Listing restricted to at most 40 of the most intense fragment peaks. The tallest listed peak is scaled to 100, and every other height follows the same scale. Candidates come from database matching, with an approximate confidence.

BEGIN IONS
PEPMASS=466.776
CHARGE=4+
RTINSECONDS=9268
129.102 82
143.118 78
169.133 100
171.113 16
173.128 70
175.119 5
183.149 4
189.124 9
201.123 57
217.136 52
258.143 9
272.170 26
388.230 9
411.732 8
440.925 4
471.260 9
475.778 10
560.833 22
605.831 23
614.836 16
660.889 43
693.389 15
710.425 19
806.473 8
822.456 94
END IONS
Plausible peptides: {"LMSLVSLGLKPSLHAAAR": "very likely, 90%"}
Share of listed intensity explained: 35% | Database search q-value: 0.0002 | From protein: Transposase (PP_1865, Q877V8) | Observed mass: 1863.075 Da | Order taken from the database: L1-L4, S6-L7, G8-L9, P11-H14
Ions assigned:
  175.119 y_1
  217.136 a_2
  258.143 int(SLG)
  388.230 y_4
  411.732 y_8^2
  440.925 y_13^3
  475.778 y_9^2
  560.833 y_11^2
  660.889 y_13^2
  710.425 y_14^2
  822.456 y_8

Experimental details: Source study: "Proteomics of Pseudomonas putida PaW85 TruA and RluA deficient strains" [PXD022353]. The sample material stems from Pseudomonas putida KT2440. Recorded for this sample: strain: PaW85 (KT2440 isogenic); material: whole cells; genotype: wild type; medium: M9 glucose + casamino acids; time: mid-log phase. Digestion of the proteins employed trypsin. The peptides were measured on LTQ Orbitrap XL.